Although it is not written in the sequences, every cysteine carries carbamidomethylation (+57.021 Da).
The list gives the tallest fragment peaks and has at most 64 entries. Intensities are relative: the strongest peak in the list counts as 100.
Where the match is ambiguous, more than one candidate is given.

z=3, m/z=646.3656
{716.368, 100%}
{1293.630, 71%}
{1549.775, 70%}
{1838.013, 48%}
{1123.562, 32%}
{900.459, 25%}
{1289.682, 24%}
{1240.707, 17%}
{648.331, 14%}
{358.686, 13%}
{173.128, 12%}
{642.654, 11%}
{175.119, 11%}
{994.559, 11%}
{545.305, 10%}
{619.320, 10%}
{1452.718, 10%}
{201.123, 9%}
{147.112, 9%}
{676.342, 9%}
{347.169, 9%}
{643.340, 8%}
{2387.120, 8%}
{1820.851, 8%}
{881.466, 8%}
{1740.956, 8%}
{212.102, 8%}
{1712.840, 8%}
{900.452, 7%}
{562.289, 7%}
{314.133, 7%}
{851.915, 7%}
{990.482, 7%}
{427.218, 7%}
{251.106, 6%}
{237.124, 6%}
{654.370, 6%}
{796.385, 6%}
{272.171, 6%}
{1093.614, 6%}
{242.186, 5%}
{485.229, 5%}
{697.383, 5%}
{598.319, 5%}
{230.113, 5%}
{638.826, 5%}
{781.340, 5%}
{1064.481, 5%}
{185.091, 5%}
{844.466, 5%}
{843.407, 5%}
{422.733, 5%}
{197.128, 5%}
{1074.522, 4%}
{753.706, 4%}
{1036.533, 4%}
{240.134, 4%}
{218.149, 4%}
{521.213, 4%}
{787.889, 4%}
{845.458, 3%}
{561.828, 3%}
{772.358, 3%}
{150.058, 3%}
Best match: VPGSDKLPSVLKPGASAASR (confidence 90%)
Mods: none; Chemical formula: C84H145N25O27; Precursor error: +0.4 ppm; Bonds covered: 9 of 19; Protein match: Membrane-associated guanylate kinase, WW and PDZ domain-containing protein 2 (MAGI2, Q86UL8); Protein's organism: Homo sapiens; Measured neutral mass: 1936.075 Da; Order not shown by the fragments: G3-L7, P8-S9, V10-L11, A15-S19
Marked peaks:
* 175.119 = y1+ +R
* 562.289 = y6+
* 619.320 = y7+ +G
* 716.368 = y8+ +P
* 358.686 = y8++
* 844.466 = y9+ +K
* 422.733 = y9++
* 1240.707 = y13+
* 1740.956 = y18+
* 1838.013 = y19+ +P
* 197.128 = b2+ +VP
* 697.383 = b7+
* 881.466 = b9+ +PS
* 1093.614 = b11+ +VL
* 237.124 = y5-H2O++
* 212.102 = internal ASA-H2O
* 230.113 = internal ASA
* 598.319 = internal PGSDKL

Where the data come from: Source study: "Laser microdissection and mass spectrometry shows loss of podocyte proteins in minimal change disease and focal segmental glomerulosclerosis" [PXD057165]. The sample derives from Homo sapiens. FFPE kidney sections on PEN slides, deparaffinized; glomeruli laser-microdissected; proteins extracted by heating at 98°C in Tris/zwittergent, reduced with TCEP, alkylated with iodoacetamide, digested with trypsin/LysC; label-free LC-MS/MS on Q Exactive. Conditions of this sample: material: kidney glomeruli (laser-microdissected, FFPE biopsy); clinical group: membranous nephropathy. Protease used: trypsin. Measurements were performed with Q Exactive as the instrument.